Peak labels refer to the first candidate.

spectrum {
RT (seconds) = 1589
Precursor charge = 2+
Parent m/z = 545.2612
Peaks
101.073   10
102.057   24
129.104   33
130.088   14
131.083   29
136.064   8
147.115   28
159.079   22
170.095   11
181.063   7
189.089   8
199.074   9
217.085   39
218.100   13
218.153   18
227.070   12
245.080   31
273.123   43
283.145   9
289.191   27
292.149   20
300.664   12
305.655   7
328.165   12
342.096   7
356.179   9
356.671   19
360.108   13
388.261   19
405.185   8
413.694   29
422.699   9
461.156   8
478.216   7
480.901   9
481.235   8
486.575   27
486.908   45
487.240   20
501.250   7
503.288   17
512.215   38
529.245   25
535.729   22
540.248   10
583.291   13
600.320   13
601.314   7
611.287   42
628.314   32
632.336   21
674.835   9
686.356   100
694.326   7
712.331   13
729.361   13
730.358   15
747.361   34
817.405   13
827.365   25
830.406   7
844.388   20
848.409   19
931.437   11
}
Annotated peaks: {"147.115": "y1", "686.356": "y6", "817.405": "y7", "931.437": "y8", "159.079": "b2", "273.123": "b3", "129.104": "y1-H2O", "130.088": "y1-NH3", "131.083": "a2", "540.248": "internal PNDNV"}
Leading candidate: SANMPNDNVK
Assignment confidence: highly likely
Modifications: none | Precursor error: +14.5 ppm | Explained intensity: 25% | Protein's organism: Carnobacterium maltaromaticum | Precursor neutral mass: 1088.508 Da | Order taken from the database: S1-A2, P5-V9

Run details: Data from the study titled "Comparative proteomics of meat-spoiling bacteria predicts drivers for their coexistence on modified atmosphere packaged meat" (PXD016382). Digested with trypsin. Tandem mass spectra were obtained on Q Exactive HF-X by means of HCD fragmentation.